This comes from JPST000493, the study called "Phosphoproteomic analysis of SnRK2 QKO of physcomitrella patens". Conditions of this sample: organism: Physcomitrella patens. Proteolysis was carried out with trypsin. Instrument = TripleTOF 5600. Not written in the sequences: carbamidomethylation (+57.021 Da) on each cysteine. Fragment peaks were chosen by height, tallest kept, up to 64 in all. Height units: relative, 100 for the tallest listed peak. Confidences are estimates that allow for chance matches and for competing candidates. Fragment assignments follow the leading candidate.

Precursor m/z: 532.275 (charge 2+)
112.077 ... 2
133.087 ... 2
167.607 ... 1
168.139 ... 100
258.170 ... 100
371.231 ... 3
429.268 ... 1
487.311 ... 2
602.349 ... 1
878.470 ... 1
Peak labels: 602.349 y6, 878.470 y8 +FE
Interpretation: ANFELVGEGK
Confidence in the match: about even
Neutral mass: 1062.535 Da